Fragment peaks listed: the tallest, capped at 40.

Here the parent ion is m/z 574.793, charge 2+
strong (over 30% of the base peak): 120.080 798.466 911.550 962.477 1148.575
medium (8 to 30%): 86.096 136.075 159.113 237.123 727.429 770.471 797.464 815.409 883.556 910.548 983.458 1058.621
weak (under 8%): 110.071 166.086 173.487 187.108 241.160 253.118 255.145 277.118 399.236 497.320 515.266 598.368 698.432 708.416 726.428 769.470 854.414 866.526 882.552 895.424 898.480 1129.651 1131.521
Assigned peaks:
962.48: y8
1148.58: prec
120.08: F immonium
86.10: L/I immonium
159.11: a2
815.41: y7
187.11: b2
255.15: y2
110.07: H immonium
515.27: y4
898.48: y8-CH4SO
Top candidate: SVFSNVM[+15.9949]IHV 0.90
Calculated monoisotopic mass: 1147.5696 Da
Intensity explained: 33%
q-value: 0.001
Protein: Polyprenal reductase (SRD5A3, Q9H8P0)
Position in protein: 151-160
Organism: Homo sapiens
Residues whose order the peaks leave open: S1-V2, S4-V6, M7-I8, H9-V10
Probably co-isolated: RLINTQAIFA/2 at m/z 573.84, with y2 237.12, b4 497.32, b5 598.37, b6 726.43, b7 797.46, b8 910.55

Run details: Taxon: Homo sapiens. Sample conditions: run type: fraction series; strain: SK-N-MC expressing HLA-A*02:01; material: cells; health: Ewing sarcoma; treatment: untreated; extract: HLA class I peptides (bb7.2 immunoprecipitation); fraction: 5. No digest: the peptides were measured without adding a protease. The experiment used Orbitrap Fusion as its mass spectrometer.